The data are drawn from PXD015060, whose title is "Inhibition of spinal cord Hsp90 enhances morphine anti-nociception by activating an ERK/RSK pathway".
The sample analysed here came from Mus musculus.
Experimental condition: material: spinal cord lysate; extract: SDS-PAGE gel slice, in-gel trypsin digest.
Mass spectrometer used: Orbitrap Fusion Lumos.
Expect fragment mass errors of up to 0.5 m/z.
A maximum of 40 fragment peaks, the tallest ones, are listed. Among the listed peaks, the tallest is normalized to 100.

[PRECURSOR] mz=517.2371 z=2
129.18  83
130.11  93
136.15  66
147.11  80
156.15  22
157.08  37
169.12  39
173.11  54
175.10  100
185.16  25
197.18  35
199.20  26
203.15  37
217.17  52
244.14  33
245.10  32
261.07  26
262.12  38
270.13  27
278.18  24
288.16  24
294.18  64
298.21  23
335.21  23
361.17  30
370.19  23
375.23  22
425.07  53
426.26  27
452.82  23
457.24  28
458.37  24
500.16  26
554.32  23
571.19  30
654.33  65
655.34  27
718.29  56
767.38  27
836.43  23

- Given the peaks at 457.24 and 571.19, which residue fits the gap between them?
  The residue mass of asparagine (N) is 114.04, which matches the gap of 113.95.

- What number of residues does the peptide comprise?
  Residues: 8.

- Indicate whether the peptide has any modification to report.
  Yes. Present: oxidation on M4.

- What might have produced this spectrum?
  1. DSIM[Oxidation]NYFK, secure, 99%

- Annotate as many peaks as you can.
  147.11 -> y1; 294.18 -> y2; 457.24 -> y3; 571.19 -> y4; 718.29 -> y5; 203.15 -> b2; 129.18 -> y1-18; 554.32 -> y4-17; 185.16 -> b2-18; 298.21 -> b3-18; 175.10 -> a2; 288.16 -> a3; 136.15 -> imm(Y)

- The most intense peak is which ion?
  m/z 175.10 is labelled a2, which refers to the first 2 residues (DS), charge 1+, minus CO.

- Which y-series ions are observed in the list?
  y1, y2, y3, y4 and y5.

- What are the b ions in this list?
  b2.